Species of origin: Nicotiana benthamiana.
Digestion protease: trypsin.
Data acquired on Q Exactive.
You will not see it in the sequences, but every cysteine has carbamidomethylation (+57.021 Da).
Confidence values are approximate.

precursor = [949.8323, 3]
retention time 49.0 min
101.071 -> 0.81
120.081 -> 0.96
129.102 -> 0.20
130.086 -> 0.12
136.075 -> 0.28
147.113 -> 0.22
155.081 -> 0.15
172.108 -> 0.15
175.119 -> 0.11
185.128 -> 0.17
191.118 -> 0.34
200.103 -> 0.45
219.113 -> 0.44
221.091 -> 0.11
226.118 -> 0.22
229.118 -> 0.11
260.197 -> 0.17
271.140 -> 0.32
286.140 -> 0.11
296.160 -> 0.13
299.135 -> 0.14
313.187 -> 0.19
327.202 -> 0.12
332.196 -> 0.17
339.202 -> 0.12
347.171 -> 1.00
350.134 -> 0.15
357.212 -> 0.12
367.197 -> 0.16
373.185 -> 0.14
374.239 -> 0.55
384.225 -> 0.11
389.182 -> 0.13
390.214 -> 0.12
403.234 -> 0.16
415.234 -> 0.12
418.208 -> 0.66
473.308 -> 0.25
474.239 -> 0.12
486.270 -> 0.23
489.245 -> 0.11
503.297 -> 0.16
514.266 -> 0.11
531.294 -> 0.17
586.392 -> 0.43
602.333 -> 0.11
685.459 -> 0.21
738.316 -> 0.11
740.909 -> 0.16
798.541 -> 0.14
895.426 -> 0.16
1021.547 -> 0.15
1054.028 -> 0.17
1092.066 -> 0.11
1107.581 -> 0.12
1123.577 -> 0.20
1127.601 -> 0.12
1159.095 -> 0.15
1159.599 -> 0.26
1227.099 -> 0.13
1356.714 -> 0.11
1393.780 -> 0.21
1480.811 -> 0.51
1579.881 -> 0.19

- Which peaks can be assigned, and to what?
  147.113: y1+ +K; 260.197: y2+ +L; 374.239: y3+ +N; 473.308: y4+ +V; 586.392: y5+ +L; 685.459: y6+ +V; 798.541: y7+ +L; 1393.780: y13+; 1480.811: y14+ +S; 740.909: y14++; 1579.881: y15+ +V; 1021.547: y19++; 1123.577: y21++ +GM(ox); 1159.095: y22++ +A; 219.113: b2+ +FA; 347.171: b3+ +Q; 418.208: b4+ +A; 531.294: b5+ +L; 602.333: b6+ +A; 129.102: y1-H2O+; 130.086: y1-NH3+; 357.212: y3-NH3+; 514.266: b5-NH3+; 191.118: a2+; 390.214: a4+; 503.297: a5+; 172.108: int. AQ-CO; 185.128: int. AL; 200.103: int. AQ; 221.091: int. GY; 271.140: int. AQA; 313.187: int. QAL; 327.202: int. LVN; 350.134: int. GYE; 384.225: int. AQAL; 389.182: int. LAGM(ox); 101.071: Imm-Q; 120.081: Imm-F; 136.075: Imm-Y; 1159.599: y22++ isotope

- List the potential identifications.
  FAQALAGM(ox)GYELVSGGTENHLVLVNLK [probable] or FAQALSGMGYELVSGGTENHLVLVNLK [outside chance]

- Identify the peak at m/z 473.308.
  m/z: 473.308 | Ion: y4+ | Description: the last 4 residues (VNLK), charge 1+

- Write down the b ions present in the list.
  b2, b3, b4, b5 and b6.

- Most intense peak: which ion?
  mz=347.171; ion=b3+; description=the first 3 residues (FAQ), charge 1+

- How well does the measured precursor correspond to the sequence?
  The expected m/z is 949.8285, making the error +4.0 ppm.